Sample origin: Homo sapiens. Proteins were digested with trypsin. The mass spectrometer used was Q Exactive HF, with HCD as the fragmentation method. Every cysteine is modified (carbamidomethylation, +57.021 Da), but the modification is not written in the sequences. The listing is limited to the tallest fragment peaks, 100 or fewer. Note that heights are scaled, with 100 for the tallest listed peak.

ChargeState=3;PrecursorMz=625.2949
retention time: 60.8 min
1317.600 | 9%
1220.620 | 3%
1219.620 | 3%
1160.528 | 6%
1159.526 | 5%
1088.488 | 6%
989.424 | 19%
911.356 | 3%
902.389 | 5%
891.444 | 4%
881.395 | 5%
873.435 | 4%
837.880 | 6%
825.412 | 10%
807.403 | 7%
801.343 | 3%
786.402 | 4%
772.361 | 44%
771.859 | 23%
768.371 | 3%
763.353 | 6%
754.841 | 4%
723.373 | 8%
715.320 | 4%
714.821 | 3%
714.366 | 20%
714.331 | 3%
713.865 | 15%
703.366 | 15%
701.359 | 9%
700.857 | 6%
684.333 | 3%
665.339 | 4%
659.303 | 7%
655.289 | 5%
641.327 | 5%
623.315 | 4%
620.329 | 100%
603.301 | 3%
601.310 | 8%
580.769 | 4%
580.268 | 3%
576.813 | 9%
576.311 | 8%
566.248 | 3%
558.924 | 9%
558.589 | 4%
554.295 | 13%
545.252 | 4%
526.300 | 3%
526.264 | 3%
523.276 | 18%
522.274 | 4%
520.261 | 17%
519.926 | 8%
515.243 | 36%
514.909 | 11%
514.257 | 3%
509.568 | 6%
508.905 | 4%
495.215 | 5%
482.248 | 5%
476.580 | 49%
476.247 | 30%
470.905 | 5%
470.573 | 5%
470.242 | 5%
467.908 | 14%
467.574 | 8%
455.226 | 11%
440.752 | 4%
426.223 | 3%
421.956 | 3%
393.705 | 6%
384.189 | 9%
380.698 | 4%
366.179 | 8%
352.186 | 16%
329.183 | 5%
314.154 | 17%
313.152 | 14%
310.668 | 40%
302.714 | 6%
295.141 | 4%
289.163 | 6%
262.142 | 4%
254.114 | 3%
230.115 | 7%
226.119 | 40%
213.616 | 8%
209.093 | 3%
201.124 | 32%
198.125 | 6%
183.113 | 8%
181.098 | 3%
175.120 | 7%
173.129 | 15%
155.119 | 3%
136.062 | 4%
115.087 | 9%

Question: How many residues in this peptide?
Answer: It contains 17 residues.

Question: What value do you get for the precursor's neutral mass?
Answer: 1872.863 Da, the result of (m/z minus 1.00728) times 3.

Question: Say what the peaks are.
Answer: 175.120 y1 +R | 289.163 y2 +N | 426.223 y3 +H | 213.616 y3(2+) | 523.276 y4 +P | 262.142 y4(2+) | 620.329 y5 +P | 310.668 y5(2+) | 801.343 y6 +T(+79.97) | 902.389 y7 +T | 989.424 y8 +S | 495.215 y8(2+) | 1088.488 y9 +V | 1159.526 y10 +A | 580.268 y10(2+) | 1317.600 y12 +SA | 659.303 y12(2+) | 771.859 y14(2+) +PQ | 514.909 y14(3+) | 558.589 y15(3+) +M | 201.124 b2 +LS | 603.301 y5-NH3 | 703.366 y6-H3PO4 | 352.186 y6-H3PO4(2+) | 891.444 y8-H3PO4 | 1219.620 y12-H3PO4 | 714.331 y13-H2O(2+) | 714.821 y13-NH3(2+) | 763.353 y14-NH3(2+) | 183.113 b2-H2O | 314.154 b3-H2O | 768.371 b8-H2O | 173.129 a2 | 230.115 SAA internal | 295.141 PQS-H2O internal | 313.152 PQS internal | 329.183 SAAV internal | 384.189 PQSA internal | 455.226 PQSAA internal | 554.295 PQSAAV internal | 580.769 y10(2+)+i | 715.320 y13-NH3(2+)+i | 1160.528 y10+i | 1220.620 y12-H3PO4+i

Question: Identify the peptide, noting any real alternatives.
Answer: LSMPQSAAVSTT(+79.97)PPHNR
Conf.: 99%